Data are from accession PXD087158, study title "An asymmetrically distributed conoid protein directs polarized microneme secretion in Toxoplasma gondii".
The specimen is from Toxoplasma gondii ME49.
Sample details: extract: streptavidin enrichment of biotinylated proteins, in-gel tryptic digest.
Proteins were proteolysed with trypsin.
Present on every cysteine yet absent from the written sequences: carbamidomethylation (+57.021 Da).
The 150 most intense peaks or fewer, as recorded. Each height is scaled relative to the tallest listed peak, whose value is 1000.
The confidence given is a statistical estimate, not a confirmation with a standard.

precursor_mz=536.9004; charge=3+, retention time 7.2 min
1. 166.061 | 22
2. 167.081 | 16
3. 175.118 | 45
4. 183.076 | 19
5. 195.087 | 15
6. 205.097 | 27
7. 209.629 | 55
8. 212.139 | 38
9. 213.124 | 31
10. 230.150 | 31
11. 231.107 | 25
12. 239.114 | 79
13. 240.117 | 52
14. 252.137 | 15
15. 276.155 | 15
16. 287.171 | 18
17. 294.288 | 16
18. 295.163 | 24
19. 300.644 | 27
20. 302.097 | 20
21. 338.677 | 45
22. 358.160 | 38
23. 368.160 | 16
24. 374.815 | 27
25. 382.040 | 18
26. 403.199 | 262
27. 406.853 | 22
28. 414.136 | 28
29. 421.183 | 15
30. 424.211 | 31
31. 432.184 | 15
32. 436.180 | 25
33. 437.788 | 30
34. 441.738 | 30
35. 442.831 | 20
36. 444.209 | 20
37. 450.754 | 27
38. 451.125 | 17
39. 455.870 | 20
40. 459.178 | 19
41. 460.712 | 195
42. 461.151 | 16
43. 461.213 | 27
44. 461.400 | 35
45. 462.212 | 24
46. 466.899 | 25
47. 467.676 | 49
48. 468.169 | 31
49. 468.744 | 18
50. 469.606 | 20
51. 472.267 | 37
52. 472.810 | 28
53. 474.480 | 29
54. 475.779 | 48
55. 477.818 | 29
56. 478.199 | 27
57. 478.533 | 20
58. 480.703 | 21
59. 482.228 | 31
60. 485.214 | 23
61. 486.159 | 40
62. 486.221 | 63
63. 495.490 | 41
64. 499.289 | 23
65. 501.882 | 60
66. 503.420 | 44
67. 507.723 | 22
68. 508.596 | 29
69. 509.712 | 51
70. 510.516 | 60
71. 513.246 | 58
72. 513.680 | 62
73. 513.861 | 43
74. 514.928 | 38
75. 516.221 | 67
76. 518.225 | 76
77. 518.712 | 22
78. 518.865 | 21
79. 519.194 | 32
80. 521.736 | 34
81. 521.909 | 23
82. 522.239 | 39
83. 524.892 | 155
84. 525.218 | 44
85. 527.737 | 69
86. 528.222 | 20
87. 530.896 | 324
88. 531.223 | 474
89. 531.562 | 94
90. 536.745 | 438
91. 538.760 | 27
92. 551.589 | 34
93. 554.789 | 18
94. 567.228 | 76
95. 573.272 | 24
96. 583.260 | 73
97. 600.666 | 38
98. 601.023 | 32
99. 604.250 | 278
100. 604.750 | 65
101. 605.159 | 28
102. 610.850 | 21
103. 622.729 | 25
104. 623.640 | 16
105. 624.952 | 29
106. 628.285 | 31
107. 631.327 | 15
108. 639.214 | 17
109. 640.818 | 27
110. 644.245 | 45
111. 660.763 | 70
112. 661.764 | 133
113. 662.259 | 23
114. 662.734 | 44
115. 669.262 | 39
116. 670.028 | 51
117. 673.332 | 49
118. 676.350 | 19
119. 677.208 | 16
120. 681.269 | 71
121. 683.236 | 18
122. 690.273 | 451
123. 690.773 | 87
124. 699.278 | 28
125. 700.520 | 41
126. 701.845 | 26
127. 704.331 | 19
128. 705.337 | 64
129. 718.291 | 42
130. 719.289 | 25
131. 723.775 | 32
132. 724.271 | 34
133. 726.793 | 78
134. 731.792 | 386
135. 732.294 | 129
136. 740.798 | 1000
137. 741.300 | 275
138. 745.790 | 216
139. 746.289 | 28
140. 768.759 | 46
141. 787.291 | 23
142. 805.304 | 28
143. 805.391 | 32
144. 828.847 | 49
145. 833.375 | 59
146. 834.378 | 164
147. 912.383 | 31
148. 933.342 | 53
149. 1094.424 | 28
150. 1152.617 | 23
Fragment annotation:
m/z 175.12: y1 +R
m/z 209.63: y3^2 +SR
m/z 295.16: y5^2 +GN
m/z 676.35: y6 +S
m/z 338.68: y6^2
m/z 805.39: y7 +E
m/z 403.20: y7^2
m/z 460.71: y8^2 +D
m/z 518.23: y9^2 +D
m/z 604.25: y11^2 +GD
m/z 661.76: y12^2 +D
m/z 690.27: y13^2 +G
m/z 740.80: y14^2 +T
m/z 230.15: b2 +KT
m/z 287.17: b3 +G
m/z 933.34: b9
m/z 509.71: y9-NH3^2
m/z 567.23: y10-NH3^2
m/z 681.27: y13-H2O^2
m/z 731.79: y14-H2O^2
m/z 212.14: b2-H2O
m/z 213.12: b2-NH3
m/z 530.90: prec-H2O^3
m/z 531.22: prec-NH3^3
m/z 461.21: y8^2+i
m/z 531.56: prec-NH3^3+i
m/z 604.75: y11^2+i
m/z 690.77: y13^2+i
m/z 732.29: y14-H2O^2+i
m/z 741.30: y14^2+i
Candidate peptides:
1. KTGDGDDDESGNSRR (confident, 99%)
PTMs: none
Molecular formula: C59H97N23O30
Theoretical neutral mass: 1607.6772 Da
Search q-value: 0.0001
Protein: Membrane protein FtsH1 (TGME49_259260, S8F7C1)
Residues: 980-994
Taxon: Toxoplasma gondii
Observed mass: 1607.679 Da
Order not fixed by the main ion series: G5-D6, G11-N12, S13-R14